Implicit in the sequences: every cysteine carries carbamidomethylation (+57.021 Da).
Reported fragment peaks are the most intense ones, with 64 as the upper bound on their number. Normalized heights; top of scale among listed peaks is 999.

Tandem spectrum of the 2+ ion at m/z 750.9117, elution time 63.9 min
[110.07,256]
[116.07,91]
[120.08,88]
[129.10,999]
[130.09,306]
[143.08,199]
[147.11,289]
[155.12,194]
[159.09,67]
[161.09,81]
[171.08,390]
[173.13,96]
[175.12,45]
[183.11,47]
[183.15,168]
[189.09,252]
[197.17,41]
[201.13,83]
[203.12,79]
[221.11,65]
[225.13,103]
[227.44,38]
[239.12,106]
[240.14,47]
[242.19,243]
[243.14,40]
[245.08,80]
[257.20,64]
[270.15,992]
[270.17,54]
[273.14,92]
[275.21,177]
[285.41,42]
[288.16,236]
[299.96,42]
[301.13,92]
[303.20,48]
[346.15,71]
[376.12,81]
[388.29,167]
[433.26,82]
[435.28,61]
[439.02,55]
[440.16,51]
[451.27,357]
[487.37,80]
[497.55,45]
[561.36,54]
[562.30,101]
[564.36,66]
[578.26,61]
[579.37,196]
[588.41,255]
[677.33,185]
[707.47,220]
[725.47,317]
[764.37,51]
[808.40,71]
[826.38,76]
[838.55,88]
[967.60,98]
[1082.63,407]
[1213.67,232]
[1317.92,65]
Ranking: {"STVMDEIHTVLKK": "99%"}
Modified residues: none
Chemical formula: C65H113N17O21S
Matched intensity: 73%
Measured neutral mass: 1499.809 Da
Annotation:
[110.07,256] "H immonium"
[116.07,91] "none"
[120.08,88] "none"
[129.10,999] "y_1-H2O"
[130.09,306] "y_1-NH3"
[143.08,199] "none"
[147.11,289] "y_1"
[155.12,194] "none"
[159.09,67] "none"
[161.09,81] "a_2"
[171.08,390] "b_2-H2O"
[173.13,96] "int(TV-CO)"
[175.12,45] "none"
[183.11,47] "int(TV-H2O)"
[183.15,168] "none"
[189.09,252] "b_2"
[197.17,41] "none"
[201.13,83] "int(TV)"
[203.12,79] "none"
[221.11,65] "int(HT-H2O)"
[225.13,103] "int(EI-H2O)"
[227.44,38] "none"
[239.12,106] "int(HT)"
[240.14,47] "none"
[242.19,243] "int(LK)"
[243.14,40] "int(EI)"
[245.08,80] "int(DE)"
[257.20,64] "y_2-H2O"
[270.15,992] "b_3-H2O"
[270.17,54] "none"
[273.14,92] "none"
[275.21,177] "y_2"
[285.41,42] "none"
[288.16,236] "b_3"
[299.96,42] "none"
[301.13,92] "none"
[303.20,48] "none"
[346.15,71] "int(VMD)"
[376.12,81] "int(MDE)"
[388.29,167] "y_3"
[433.26,82] "none"
[435.28,61] "none"
[439.02,55] "none"
[440.16,51] "none"
[451.27,357] "int(IHTV)"
[487.37,80] "y_4"
[497.55,45] "none"
[561.36,54] "none"
[562.30,101] "none"
[564.36,66] "none"
[578.26,61] "none"
[579.37,196] "none"
[588.41,255] "y_5"
[677.33,185] "none"
[707.47,220] "y_6-H2O"
[725.47,317] "y_6"
[764.37,51] "none"
[808.40,71] "none"
[826.38,76] "none"
[838.55,88] "y_7"
[967.60,98] "y_8"
[1082.63,407] "y_9"
[1213.67,232] "y_10"
[1317.92,65] "none"

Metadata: Species: Homo sapiens. Which fragmentation method? HCD.